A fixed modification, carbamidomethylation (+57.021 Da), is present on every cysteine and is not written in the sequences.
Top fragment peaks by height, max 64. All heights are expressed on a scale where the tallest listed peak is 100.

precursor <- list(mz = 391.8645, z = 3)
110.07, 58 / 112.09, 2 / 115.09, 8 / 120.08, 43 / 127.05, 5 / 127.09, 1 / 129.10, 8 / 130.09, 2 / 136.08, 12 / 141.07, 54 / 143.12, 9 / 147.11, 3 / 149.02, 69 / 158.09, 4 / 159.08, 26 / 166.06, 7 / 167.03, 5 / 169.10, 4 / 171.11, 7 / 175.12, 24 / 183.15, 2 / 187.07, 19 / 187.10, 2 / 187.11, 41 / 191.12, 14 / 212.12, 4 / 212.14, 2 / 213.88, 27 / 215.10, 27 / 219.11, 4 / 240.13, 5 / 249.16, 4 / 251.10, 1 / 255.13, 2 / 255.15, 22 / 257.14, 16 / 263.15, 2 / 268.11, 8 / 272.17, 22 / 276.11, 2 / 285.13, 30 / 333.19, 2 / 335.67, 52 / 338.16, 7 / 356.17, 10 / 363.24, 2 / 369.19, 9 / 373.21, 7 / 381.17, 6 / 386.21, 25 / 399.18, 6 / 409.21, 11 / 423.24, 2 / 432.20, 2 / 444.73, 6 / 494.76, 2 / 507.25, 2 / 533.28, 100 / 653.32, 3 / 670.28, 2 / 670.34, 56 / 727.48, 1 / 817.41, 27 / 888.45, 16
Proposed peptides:
1) ADVAFHFNPR (0.99)
Theoretical neutral mass: 1172.5727 Da | Error: -0.9 ppm | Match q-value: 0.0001
Peak assignments:
ion	m/z
Imm-H	110.07
Imm-R-NH3	112.09
Imm-F	120.08
int. VA-CO	143.12
y1-NH3	158.09
a2	159.08
int. VA	171.11
y1	175.12
b2	187.07
int. DV-CO	187.11
int. AF-CO	191.12
int. DV	215.10
int. AF	219.11
y2-NH3	255.15
int. FH-CO	257.14
y2	272.17
int. FH	285.13
y5 2+	335.67
int. AFH	356.17
y3-NH3	369.19
y3	386.21
int. HFN	399.18
y6 2+	409.21
int. FHF	432.20
y7 2+	444.73
y4	533.28
y5-NH3	653.32
y5	670.34
y6	817.41
y7	888.45

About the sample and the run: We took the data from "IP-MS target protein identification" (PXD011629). The sample: material: SDS-PAGE gel band of immunoprecipitate; treatment: immunoprecipitation with monoclonal antibody; extract: antibody pull-down, in-gel digest. Digested with trypsin. Peptides were fragmented with HCD.